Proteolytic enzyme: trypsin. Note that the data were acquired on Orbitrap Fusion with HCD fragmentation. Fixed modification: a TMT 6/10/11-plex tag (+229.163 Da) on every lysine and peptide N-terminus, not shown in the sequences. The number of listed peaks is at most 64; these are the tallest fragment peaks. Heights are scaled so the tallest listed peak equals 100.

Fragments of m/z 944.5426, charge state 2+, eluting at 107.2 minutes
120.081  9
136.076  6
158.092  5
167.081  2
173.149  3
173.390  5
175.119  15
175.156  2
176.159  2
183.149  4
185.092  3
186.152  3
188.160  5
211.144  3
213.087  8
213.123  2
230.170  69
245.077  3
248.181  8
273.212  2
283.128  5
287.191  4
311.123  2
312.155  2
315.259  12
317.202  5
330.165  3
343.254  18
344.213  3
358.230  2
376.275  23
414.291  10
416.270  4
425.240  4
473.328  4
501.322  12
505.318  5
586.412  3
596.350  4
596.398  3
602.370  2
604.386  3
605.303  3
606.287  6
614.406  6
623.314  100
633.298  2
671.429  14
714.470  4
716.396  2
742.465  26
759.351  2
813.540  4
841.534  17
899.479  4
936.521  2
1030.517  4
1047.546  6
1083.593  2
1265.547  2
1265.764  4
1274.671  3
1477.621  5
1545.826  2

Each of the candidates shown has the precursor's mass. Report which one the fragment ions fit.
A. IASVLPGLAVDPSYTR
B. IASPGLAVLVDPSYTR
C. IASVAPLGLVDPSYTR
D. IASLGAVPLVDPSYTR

It is D, IASLGAVPLVDPSYTR.

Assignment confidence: secure, 99%
Marked peaks:
y5: 623.314
intact tag: 230.170
b6: 742.465
b1: 343.254
b7: 841.534
y1: 175.119
b5: 671.429
b3: 501.322
a1: 315.259
b2: 414.291
internal-DP: 213.087
y9: 1047.546
y5-NH3: 606.287
b4: 614.406
Y immonium: 136.076
y1-NH3: 158.092
internal-PLVD: 425.240
b11: 1265.764
a3: 473.328
internal-PL-CO: 183.149
a7: 813.540
y9-NH3: 1030.517
a6: 714.470
internal-PS: 185.092
b4-H2O: 596.398
internal-PL: 211.144
y12: 1274.671
y5-H2O: 605.303
a4: 586.412
internal-VDP: 312.155
internal-PS-H2O: 167.081
y15: 1545.826